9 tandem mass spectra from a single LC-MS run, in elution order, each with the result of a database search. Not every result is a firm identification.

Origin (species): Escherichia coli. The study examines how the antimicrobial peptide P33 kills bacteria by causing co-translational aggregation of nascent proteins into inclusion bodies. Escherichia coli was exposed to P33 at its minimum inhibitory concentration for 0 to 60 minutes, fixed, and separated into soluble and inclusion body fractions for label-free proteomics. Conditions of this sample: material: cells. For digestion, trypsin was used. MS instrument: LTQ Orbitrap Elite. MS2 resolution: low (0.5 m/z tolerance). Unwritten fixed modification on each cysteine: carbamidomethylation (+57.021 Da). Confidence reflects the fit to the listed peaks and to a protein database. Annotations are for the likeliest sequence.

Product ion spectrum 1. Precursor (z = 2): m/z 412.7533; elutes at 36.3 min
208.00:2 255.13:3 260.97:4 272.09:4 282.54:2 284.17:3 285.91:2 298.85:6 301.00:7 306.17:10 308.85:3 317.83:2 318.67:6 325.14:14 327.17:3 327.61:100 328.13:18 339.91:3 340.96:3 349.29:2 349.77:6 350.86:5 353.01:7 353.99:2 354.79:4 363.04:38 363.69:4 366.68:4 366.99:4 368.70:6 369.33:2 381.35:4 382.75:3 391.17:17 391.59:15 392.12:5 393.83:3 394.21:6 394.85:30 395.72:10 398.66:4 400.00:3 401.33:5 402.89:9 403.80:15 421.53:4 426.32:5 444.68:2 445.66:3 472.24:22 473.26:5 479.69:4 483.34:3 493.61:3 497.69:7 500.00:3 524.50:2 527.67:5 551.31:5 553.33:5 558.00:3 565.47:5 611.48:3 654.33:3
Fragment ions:
| m/z | ion |
|---|---|
| 272.09 | y(2) |
| 328.13 | b(3) |
| 403.80 | p-H2O++ |
| 553.33 | b(5) |
Possible peptides:
- LITPQPR (80%)
Observed mass: 823.492 Da

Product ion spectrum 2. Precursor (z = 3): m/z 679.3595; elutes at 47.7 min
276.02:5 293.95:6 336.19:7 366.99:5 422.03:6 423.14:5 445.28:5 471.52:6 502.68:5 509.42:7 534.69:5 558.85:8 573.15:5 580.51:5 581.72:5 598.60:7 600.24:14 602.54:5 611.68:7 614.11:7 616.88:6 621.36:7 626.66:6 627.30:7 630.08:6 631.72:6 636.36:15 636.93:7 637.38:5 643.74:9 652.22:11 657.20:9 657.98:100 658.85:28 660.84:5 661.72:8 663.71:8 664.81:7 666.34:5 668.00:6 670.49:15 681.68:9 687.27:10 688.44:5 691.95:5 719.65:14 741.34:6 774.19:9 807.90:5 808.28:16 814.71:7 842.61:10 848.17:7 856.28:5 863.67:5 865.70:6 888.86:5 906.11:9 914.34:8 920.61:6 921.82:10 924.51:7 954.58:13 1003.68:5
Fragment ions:
| m/z | ion |
|---|---|
| 293.95 | y(2) |
| 558.85 | b(10)++ |
| 600.24 | b(5) |
| 636.36 | y(5) |
| 687.27 | b(6) |
| 688.44 | b(6) isotope |
| 808.28 | b(15)++ |
| 906.11 | y(16)++ |
| 954.58 | y(17)++ |
Possible peptides:
- KPQFVSPGQM(ox)GNIVDKFK (99%)
Chemical formula: C92H146N24O26S; Error: +0.3 ppm; Share of listed intensity explained: 16%; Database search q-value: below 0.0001; Observed mass: 2035.057 Da

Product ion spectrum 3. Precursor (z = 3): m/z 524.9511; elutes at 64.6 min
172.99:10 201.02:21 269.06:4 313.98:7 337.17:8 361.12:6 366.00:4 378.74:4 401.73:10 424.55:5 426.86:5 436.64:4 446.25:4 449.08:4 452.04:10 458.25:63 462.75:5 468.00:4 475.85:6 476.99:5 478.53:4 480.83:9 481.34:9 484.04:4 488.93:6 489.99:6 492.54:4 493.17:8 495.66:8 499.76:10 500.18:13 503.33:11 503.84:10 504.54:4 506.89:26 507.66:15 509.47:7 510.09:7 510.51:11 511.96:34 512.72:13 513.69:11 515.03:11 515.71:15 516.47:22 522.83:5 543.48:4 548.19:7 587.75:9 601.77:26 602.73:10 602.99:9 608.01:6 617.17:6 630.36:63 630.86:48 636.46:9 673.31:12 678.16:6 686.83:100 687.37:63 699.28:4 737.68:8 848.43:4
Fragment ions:
| m/z | ion |
|---|---|
| 172.99 | a(2) |
| 201.02 | b(2) |
| 401.73 | y(10)+++ |
| 458.25 | y(12)+++ or y(7)-H2O++ |
| 495.66 | y(8)++ |
| 601.77 | y(10)++ |
| 630.36 | y(11)++ |
| 686.83 | y(12)++ |
Possible peptides:
- SLIGPDGEQYKLPR (30%)
- AELTADLIWLSANR (30%)
Another sequence also explains some of the peaks.
Observed mass: 1571.831 Da

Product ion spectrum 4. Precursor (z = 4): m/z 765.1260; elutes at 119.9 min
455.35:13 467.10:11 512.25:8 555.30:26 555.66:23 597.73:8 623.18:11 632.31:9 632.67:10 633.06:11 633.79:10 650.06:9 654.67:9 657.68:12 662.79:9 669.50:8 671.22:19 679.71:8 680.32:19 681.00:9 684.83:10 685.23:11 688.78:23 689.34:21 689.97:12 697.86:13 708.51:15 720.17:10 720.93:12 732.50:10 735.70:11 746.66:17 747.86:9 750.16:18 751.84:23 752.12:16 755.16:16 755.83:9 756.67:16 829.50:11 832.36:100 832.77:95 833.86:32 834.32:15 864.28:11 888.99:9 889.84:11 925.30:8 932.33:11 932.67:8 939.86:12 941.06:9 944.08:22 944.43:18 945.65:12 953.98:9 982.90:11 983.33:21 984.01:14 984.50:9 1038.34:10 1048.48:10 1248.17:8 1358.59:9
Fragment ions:
| m/z | ion |
|---|---|
| 697.86 | b(14)++ |
| 746.66 | b(15)++ |
| 832.36 | y(15)++ |
| 888.99 | y(16)++ or b(18)-H2O++ |
| 925.30 | b(19)-NH3++ |
| 932.67 | y(17)++ |
| 983.33 | y(18)++ |
Possible peptides:
- VQSGIHGNATQTSIPGVFAAGDVM(ox)DHIYR (85%)
Chemical formula: C132H205N39O43S; Error: -0.8 ppm; Share of listed intensity explained: 18%; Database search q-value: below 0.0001; Observed mass: 3056.475 Da

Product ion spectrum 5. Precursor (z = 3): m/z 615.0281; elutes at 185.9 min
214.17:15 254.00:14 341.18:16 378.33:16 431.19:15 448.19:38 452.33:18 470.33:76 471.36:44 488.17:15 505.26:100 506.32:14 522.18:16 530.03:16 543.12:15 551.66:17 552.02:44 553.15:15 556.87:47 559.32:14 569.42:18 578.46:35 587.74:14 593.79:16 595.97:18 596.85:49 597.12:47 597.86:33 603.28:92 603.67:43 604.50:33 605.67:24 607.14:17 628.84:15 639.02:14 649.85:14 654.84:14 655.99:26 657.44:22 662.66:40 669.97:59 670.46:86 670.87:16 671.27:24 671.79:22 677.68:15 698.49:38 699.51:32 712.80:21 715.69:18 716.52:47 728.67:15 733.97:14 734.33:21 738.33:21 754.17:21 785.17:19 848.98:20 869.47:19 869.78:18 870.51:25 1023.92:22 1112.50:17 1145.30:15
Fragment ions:
| m/z | ion |
|---|---|
| 431.19 | y(4)-NH3 |
| 448.19 | y(4) |
| 488.17 | y(5)-NH3 |
| 505.26 | y(5) |
| 556.87 | b(10)++ |
| 587.74 | y(11)++ |
| 669.97 | b(12)++ |
| 670.46 | b(6) |
| 698.49 | b(13)++ |
| 734.33 | b(14)++ |
| 1112.50 | b(10) |
Possible peptides:
- SIKIDLPPFTLIGATTR (90%)
Chemical formula: C85H143N21O24; Error: +0.5 ppm; Share of listed intensity explained: 25%; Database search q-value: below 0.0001; Observed mass: 1842.062 Da

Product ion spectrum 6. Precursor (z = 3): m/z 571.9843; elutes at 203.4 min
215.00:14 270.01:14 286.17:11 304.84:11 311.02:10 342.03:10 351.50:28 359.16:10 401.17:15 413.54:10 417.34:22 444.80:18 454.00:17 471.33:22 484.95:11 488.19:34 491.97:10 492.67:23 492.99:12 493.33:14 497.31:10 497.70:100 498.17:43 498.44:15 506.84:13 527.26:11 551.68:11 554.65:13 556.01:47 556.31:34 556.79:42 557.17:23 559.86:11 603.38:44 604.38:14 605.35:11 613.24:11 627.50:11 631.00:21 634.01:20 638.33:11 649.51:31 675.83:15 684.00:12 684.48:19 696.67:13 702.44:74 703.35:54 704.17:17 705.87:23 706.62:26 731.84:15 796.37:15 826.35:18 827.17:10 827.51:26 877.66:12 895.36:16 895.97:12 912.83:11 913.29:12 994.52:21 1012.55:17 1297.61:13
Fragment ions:
| m/z | ion |
|---|---|
| 270.01 | b(3) |
| 286.17 | y(2)-H2O |
| 417.34 | y(3) |
| 444.80 | y(8)++ |
| 488.19 | y(4) |
| 497.70 | b(11)-H2O++ |
| 506.84 | b(11)++ |
| 556.01 | b(12)++ |
| 603.38 | y(5) |
| 604.38 | y(5) isotope |
| 631.00 | y(12)++ |
| 649.51 | b(14)++ |
| 684.48 | y(6)-H2O |
| 702.44 | y(6) |
| 705.87 | b(15)++ |
| 826.35 | b(9) |
| 827.17 | b(9) isotope |
| 1012.55 | b(11) |
| 1297.61 | b(14) |
Possible peptides:
- LGVALATAESVVDAIER (99%)
Chemical formula: C74H128N20O26; Error: +0.1 ppm; Share of listed intensity explained: 41%; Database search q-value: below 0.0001; Observed mass: 1712.931 Da

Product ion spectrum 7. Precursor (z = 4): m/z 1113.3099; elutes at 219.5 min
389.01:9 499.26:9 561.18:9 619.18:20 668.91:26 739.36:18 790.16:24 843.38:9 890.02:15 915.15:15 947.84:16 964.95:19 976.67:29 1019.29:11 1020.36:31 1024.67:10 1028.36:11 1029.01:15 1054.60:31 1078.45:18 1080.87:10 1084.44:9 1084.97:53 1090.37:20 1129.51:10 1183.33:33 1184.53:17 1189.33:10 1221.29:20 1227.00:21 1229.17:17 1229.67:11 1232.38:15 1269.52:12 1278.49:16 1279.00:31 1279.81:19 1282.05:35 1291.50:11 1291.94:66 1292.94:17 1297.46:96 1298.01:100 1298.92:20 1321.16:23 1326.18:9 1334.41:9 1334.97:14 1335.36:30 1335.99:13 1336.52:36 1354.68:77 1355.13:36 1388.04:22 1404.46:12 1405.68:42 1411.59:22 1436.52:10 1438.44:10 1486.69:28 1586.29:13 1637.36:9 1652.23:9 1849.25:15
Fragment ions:
| m/z | ion |
|---|---|
| 389.01 | y(3) |
| 561.18 | b(6) |
| 668.91 | y(11)++ |
| 739.36 | b(8)-H2O |
| 790.16 | y(13)++ or y(20)+++ |
| 1084.97 | y(18)++ |
| 1183.33 | y(30)+++ |
| 1279.00 | y(22)++ |
| 1297.46 | y(33)+++ or b(24)-H2O++ |
| 1335.36 | y(34)+++ |
| 1336.52 | y(11) |
| 1355.13 | b(36)+++ |
| 1388.04 | y(36)+++ |
| 1411.59 | y(37)+++ |
| 1486.69 | y(25)++ |
Possible peptides:
- AFATGLPVFM(ox)VNTNTWQTSLSLQSFNLEVPVDDHERIEK (90%)
Chemical formula: C199H305N51O63S; Error: +3.5 ppm; Share of listed intensity explained: 33%; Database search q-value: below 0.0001; Observed mass: 4449.210 Da

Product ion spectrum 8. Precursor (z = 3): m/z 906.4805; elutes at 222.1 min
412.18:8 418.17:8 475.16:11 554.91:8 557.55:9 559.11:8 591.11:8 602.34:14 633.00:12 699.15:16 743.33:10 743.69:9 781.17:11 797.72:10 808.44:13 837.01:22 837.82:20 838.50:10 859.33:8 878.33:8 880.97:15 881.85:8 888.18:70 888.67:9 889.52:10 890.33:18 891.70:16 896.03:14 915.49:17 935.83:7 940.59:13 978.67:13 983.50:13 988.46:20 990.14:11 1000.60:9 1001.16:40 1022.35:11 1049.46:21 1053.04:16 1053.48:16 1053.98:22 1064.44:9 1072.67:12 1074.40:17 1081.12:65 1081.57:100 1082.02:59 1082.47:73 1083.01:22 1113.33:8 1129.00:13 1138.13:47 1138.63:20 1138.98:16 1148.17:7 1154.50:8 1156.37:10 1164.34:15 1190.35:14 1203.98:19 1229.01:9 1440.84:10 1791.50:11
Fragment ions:
| m/z | ion |
|---|---|
| 602.34 | y(5) |
| 808.44 | y(14)++ |
| 837.01 | y(15)++ |
| 859.33 | b(16)++ |
| 878.33 | y(16)-NH3++ |
| 889.52 | b(8) |
| 915.49 | y(17)++ |
| 983.50 | y(9)-NH3 |
| 988.46 | y(18)++ |
| 1000.60 | y(9) |
| 1001.16 | b(19)++ |
| 1053.04 | y(19)++ |
| 1081.57 | y(20)++ |
Possible peptides:
- DSQLIGQFGVGFYSAFIVADKVTVR (90%)
Chemical formula: C126H193N31O36; Error: -1.0 ppm; Share of listed intensity explained: 25%; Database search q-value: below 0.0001; Observed mass: 2716.420 Da

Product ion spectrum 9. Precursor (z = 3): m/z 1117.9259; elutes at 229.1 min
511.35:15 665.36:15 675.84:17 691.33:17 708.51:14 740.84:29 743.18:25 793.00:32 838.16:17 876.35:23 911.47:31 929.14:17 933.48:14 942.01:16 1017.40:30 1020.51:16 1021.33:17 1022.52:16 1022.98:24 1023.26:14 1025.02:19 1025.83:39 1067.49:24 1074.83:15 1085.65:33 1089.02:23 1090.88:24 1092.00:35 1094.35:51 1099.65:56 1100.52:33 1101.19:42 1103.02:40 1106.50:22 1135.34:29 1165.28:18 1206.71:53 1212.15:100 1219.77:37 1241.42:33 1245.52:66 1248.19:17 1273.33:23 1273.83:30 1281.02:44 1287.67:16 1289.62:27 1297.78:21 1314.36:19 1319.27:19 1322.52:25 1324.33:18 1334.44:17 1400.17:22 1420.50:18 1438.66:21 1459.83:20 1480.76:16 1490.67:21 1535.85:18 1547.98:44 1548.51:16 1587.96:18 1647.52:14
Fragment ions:
| m/z | ion |
|---|---|
| 691.33 | y(6)-NH3 |
| 708.51 | y(6) |
| 793.00 | b(16)++ |
| 911.47 | b(9) |
| 1017.40 | b(20)++ |
| 1021.33 | y(20)++ |
| 1135.34 | y(11) |
| 1206.71 | b(12)-H2O |
| 1287.67 | b(26)++ |
| 1322.52 | b(27)++ |
| 1334.44 | y(26)++ |
| 1480.76 | b(15)-NH3 |
| 1490.67 | y(29)++ or b(30)++ |
Possible peptides:
- DGVTAQIIILTVSDASSDVFALIDAGADGYLLK (90%)
Chemical formula: C150H243N35O51; Error: +1.8 ppm; Share of listed intensity explained: 19%; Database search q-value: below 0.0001; Observed mass: 3350.756 Da